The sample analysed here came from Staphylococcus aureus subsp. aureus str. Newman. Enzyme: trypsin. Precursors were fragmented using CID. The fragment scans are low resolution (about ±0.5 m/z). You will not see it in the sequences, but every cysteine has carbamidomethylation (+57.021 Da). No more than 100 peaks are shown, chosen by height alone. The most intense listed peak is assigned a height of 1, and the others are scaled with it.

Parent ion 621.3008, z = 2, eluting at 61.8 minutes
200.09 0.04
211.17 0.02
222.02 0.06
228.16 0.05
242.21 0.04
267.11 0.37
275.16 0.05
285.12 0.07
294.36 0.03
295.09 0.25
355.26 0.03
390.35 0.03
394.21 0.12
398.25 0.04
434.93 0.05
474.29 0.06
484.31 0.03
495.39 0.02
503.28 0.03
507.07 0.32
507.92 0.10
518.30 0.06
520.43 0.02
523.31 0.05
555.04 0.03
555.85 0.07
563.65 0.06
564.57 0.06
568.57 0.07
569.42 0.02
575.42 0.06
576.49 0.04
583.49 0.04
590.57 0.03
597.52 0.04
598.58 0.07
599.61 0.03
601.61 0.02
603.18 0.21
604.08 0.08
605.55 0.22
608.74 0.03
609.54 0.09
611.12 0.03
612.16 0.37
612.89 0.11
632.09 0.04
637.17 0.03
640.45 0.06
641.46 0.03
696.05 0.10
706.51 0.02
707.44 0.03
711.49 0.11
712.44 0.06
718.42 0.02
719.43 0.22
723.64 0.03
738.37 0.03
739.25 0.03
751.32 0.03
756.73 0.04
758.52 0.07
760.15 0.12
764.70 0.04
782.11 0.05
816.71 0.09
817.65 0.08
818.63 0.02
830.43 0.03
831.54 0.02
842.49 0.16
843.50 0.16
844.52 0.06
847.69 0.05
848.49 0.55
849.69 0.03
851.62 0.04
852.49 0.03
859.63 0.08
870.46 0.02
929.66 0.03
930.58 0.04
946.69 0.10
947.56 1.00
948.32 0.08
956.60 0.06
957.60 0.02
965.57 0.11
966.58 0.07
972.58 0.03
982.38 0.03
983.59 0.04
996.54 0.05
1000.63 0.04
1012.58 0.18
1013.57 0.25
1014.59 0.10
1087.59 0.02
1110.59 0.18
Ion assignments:
242.21  y2
355.26  y3
518.30  y4
605.55  y5
719.43  y6
848.49  y7
947.56  y8
1110.59  y9
295.09  b2
394.21  b3
523.31  b4
1000.63  b8
1087.59  b9
830.43  y7-H2O
870.46  b7-NH3
982.38  b8-H2O
267.11  a2
612.16  precursor-H2O²⁺
Top hit: MYVENSYLSK[+8.0142]
ID confidence: confident, 99%
Elemental formula: C49[13C]6H84N10[15N]2O18S
Calculated monoisotopic mass: 1240.5889 Da
Matched intensity: 41%
Species: Staphylococcus aureus
Residues whose order the peaks leave open: none